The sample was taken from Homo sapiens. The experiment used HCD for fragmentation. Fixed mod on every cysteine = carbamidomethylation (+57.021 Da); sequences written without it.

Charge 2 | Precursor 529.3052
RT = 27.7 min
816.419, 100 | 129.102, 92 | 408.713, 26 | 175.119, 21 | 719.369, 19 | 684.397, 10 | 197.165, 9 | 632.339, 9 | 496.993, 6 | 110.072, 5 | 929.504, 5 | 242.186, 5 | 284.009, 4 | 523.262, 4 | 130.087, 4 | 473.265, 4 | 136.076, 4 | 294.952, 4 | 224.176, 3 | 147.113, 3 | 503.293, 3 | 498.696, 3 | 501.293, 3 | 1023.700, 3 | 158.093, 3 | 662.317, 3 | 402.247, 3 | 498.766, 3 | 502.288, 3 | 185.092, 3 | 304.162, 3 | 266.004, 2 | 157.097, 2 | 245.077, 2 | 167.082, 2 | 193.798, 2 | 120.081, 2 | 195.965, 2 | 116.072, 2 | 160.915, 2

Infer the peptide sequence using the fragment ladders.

Charge 2+ and m/z 529.3052 put the neutral mass of the precursor at 1056.596 Da.

Reading from the C-terminal end, the y series starts at water plus a proton (19.018):
y1 175.119: +156.101 = R
y3 402.247: +227.128 = maybe A + R, or L/I + N, or Q + V; order not shown
y4 503.293: +101.046 = T
y5 632.339: +129.046 = E
y6 719.369: +87.030 = S
y7 816.419: +97.050 = P
y8 929.504: +113.085 = L/I
Remaining mass between the last y ion and MH+: 128.10 = K

Putting the steps together: KLPSET{227.128}R. This is not a full sequence. Read L as L or I.

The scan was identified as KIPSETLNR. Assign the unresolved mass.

LN weighs 227.127, for the gap of 227.128.
The peptide's calculated mass is 1056.593 Da.

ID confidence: 99%
Assignments: 175.119 -> y1, 402.247 -> y3, 503.293 -> y4, 632.339 -> y5, 719.369 -> y6, 816.419 -> y7, 408.713 -> y7 2+, 929.504 -> y8, 242.186 -> b2, 158.093 -> y1-NH3, 224.176 -> b2-H2O, 157.097 -> internal PS-CO, 167.082 -> internal PS-H2O, 185.092 -> internal PS